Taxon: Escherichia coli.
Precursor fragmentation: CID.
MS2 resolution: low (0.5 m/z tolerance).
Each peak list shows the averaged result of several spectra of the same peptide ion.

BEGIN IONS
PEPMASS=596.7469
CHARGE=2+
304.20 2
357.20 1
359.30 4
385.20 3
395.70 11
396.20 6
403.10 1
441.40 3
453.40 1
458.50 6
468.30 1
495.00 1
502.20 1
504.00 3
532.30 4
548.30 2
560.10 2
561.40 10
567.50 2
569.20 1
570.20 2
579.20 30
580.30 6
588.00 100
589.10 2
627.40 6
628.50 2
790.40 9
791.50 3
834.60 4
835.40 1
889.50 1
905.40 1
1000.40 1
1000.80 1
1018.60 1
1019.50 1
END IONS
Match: EGTDYGEHER
Probability correct: 0.99
Chemical formula: C48H69N15O21 | Monoisotopic mass: 1191.4792 Da | Bonds covered: 5 of 9 | Protein's organism: Escherichia coli | Order not shown by the fragments: T3-D4, G6-E7, H8-R10
Peak identities:
- 385.20: b4-18
- 395.70: y6^2+
- 441.40: y3
- 504.00: y8^2+
- 532.30: y9^2+
- 588.00: parent-18^2+
- 627.40: y5
- 628.50: y5 isotope
- 790.40: y6
- 791.50: y6 isotope